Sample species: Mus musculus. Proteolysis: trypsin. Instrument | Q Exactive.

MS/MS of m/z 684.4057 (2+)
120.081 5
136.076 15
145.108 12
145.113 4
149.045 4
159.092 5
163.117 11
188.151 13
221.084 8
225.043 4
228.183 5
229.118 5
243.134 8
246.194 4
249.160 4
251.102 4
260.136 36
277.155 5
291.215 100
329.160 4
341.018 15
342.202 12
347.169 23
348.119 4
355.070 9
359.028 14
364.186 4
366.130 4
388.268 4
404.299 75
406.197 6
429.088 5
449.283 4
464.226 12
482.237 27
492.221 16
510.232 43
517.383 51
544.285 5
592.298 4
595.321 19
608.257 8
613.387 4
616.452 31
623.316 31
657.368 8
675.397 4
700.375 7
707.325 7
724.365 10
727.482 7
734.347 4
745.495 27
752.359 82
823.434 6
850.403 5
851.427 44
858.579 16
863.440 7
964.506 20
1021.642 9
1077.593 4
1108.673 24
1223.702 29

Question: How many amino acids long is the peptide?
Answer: Number of residues: 9.

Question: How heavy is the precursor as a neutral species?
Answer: Result 1366.797 Da; calc: (m/z − 1.00728) × 2.

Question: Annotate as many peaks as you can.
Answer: y1 +K[iTRAQ4plex] at 291.22, y2 +L at 404.30, y3 +L at 517.38, y4 +V at 616.45, y5 +E at 745.50, y6 +L at 858.58, y7 +Y at 1021.64, y8 +S at 1108.67, b1 +[iTRAQ4plex]-N[Deamidated] at 260.14, b2 +S at 347.17, b3 +Y at 510.23, b4 +L at 623.32, b5 +E at 752.36, b6 +V at 851.43, b7 +L at 964.51, b8 +L at 1077.59, y5-H2O at 727.48, b2-H2O at 329.16, b3-H2O at 492.22, b5-H2O at 734.35, a3 at 482.24, a4 at 595.32, a5 at 724.37, a6 at 823.43, parent-H2O^2+ at 675.40, int EV at 229.12, int LE at 243.13, int YL-CO at 249.16, int SY at 251.10, int YL at 277.16, int LEV at 342.20, int SYL at 364.19, int YLE at 406.20, imm. Y at 136.08, whole tag at 145.11

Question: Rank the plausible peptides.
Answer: [iTRAQ4plex]-N[Deamidated]SYLEVLLK[iTRAQ4plex] [confident, 99%]

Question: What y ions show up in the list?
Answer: y1, y2, y3, y4, y5, y6, y7 and y8.

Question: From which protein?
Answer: Protein disulfide-isomerase A6 (Pdia6, Q922R8), residues 314 to 322.

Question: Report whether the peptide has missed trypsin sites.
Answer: No, none.